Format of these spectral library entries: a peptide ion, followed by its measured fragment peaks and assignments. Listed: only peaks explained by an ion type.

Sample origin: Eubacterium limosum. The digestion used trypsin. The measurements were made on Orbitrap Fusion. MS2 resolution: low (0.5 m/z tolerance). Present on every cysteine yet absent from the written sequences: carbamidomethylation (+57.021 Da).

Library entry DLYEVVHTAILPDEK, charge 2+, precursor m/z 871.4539
276.2 | 0.121 = y2
392.4 | 0.099 = b3
488.4 | 0.557 = y4
521.3 | 0.170 = b4
601.3 | 0.239 = y5
602.3 | 0.113 = y5+i
620.4 | 0.182 = b5
714.5 | 0.158 = y6
719.4 | 0.081 = b6
757.6 | 0.135 = y13(2+)
785.5 | 0.140 = y7
813.9 | 0.131 = y14(2+)
856.6 | 0.245 = b7
857.6 | 0.087 = b7+i
862.6 | 0.742 = precursor-H2O(2+)
886.6 | 0.216 = y8
887.6 | 0.114 = y8+i
957.5 | 0.142 = b8
1023.6 | 0.508 = y9
1024.6 | 0.199 = y9+i
1028.6 | 0.120 = b9
1104.6 | 0.071 = y10-H2O
1122.7 | 0.276 = y10
1141.7 | 0.533 = b10
1142.8 | 0.230 = b10+i
1203.8 | 0.070 = y11-H2O
1221.8 | 0.101 = y11
1236.8 | 0.078 = b11-H2O
1254.7 | 1.000 = b11
1255.7 | 0.353 = b11+i
1466.8 | 0.469 = b13
1467.8 | 0.206 = b13+i
1595.9 | 0.136 = b14
How sure: secure, 99%

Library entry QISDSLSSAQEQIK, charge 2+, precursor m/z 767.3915
260.3 | 0.028 = y2
427.3 | 0.024 = b4-NH3
444.4 | 0.023 = b4
514.3 | 0.070 = b5-NH3
517.4 | 0.092 = y4
644.5 | 0.050 = b6
645.4 | 0.116 = y5
716.6 | 0.093 = y6
731.5 | 0.016 = b7
758.6 | 1.000 = precursor-H2O(2+)
803.5 | 0.189 = y7
804.5 | 0.062 = y7+i
890.5 | 0.427 = y8
891.5 | 0.098 = y8+i
1003.6 | 0.072 = y9
1090.7 | 0.042 = y10
1091.6 | 0.024 = y10+i
1129.7 | 0.025 = b11-NH3
1292.6 | 0.101 = y12
1293.7 | 0.093 = y12+i
How sure: secure, 99%